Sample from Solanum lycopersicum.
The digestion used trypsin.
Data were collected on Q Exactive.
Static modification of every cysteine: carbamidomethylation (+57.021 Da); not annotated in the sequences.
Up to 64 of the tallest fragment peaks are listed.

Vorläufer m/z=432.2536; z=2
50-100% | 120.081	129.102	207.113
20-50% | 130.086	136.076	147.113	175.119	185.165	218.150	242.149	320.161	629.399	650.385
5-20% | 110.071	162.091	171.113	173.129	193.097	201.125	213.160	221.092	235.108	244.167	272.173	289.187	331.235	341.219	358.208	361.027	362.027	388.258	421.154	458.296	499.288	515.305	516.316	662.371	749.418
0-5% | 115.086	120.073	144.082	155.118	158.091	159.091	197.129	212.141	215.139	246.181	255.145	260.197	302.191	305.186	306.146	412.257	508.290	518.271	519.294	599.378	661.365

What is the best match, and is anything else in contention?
{"SFLQVAAK": "99%"}

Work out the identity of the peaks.
147.113 [y1 +K] | 218.150 [y2 +A] | 289.187 [y3 +A] | 388.258 [y4 +V] | 516.316 [y5 +Q] | 629.399 [y6 +L] | 235.108 [b2 +SF] | 129.102 [y1-H2O] | 130.086 [y1-NH3] | 201.125 [y2-NH3] | 499.288 [y5-NH3] | 207.113 [a2] | 171.113 [internal VA] | 242.149 [internal LQ] | 341.219 [internal LQV] | 412.257 [internal LQVA] | 120.081 [F immonium]

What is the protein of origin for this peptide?
Eukaryotic translation initiation factor 3 subunit H (A0A3Q7JDB3), residues 320 to 327.